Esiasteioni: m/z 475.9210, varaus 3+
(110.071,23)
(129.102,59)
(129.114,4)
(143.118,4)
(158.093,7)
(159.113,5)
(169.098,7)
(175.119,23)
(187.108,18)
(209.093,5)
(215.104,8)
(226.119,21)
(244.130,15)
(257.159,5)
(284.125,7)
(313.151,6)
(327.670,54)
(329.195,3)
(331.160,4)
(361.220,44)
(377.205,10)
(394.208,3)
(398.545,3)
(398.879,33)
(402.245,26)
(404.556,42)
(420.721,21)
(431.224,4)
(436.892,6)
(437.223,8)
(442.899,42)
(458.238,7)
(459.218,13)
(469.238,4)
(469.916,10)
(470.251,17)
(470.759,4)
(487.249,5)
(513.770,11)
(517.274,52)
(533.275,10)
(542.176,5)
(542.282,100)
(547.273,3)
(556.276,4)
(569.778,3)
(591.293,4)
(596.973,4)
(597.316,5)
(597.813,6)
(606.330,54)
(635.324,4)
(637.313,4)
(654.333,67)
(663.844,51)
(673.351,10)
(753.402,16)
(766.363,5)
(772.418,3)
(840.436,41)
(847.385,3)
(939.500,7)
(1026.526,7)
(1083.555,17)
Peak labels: 542.282 -> y(10)(2+), 654.333 -> y(5), 606.330 -> y(11)(2+), 327.670 -> y(5)(2+), 517.274 -> y(4), 663.844 -> y(12)(2+), 404.556 -> y(11)(3+), 442.899 -> y(12)(3+), 840.436 -> y(7), 402.245 -> y(3), 110.071 -> Imm-H, 175.119 -> y(1), 420.721 -> y(7)(2+), 187.108 -> a(2), 470.251 -> y(8)(2+), 1083.555 -> y(10), 753.402 -> y(6), 244.130 -> b(5)(2+), 513.770 -> y(9)(2+), 673.351 -> b(7), 533.275 -> y(10)-H2O(2+), 377.205 -> y(6)(2+), 469.916 -> parent-H2O(3+), 215.104 -> b(2), 939.500 -> y(8), 158.093 -> y(1)-NH3, 1026.526 -> y(9), 597.813 -> y(11)-NH3(2+), 487.249 -> b(5), 637.313 -> y(5)-NH3, 129.114 -> Imm-R, 331.160 -> int GSVS, 469.238 -> b(5)-H2O, 772.418 -> b(8), 569.778 -> b(11)(2+)
Candidate: VDKGSVSVHDNLR 99%
Formula: C59H100N20O21; Calculated mass: 1424.7372 Da; Error: +2.8 ppm; Matched intensity: 73%; Cleavages seen: 12 of 12; From protein: Elongation factor Tu, domain 2 (MMP0738, Q6LZ91); Residues: 164-176

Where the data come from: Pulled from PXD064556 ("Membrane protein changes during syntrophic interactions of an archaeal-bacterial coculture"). Species in the dataset: Nitratidesulfovibrio vulgaris str. Hildenborough and Methanococcus maripaludis S2. Experimental condition: treatment: monoculture; material: whole cells; medium: CCMA medium, anaerobic, 37 °C; time: stationary phase. The proteins underwent trypsin digestion. How were the spectra acquired? On Orbitrap Exploris 480, using HCD.